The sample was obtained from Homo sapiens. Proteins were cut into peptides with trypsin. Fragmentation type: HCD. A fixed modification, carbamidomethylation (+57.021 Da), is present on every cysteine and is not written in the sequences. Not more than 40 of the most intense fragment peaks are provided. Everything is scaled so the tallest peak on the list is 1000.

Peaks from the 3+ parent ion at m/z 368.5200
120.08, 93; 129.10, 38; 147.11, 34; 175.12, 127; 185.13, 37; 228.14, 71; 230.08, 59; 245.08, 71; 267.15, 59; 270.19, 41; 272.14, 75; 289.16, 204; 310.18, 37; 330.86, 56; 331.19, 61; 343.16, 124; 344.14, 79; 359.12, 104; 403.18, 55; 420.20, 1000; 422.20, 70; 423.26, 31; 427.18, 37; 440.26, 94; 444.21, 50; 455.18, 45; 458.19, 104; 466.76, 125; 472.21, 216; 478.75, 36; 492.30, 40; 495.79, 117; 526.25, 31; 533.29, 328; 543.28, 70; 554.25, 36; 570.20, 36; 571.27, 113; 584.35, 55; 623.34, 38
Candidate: LNDEVIMNR, very likely
Mods: none
Molecular formula: C45H78N14O16S
Theoretical neutral mass: 1102.5441 Da
Explained intensity: 73%
Bond coverage: 7 of 8
Protein match: Integrin alpha-9 (ITGA9, Q13797)
Residues: 234-242
Organism: Homo sapiens
Order taken from the database: L1-N2
Fragment assignments: 175.12 y1, 289.16 y2, 420.20 y3, 533.29 y4, 267.15 y4²⁺, 228.14 b2, 343.16 b3, 472.21 b4, 571.27 b5, 272.14 y2-NH3, 403.18 y3-NH3, 455.18 b4-NH3, 554.25 b5-NH3, 444.21 a4, 543.28 a5, 230.08 int ND, 245.08 int DE, 344.14 int DEV, 359.12 int NDE, 458.19 int NDEV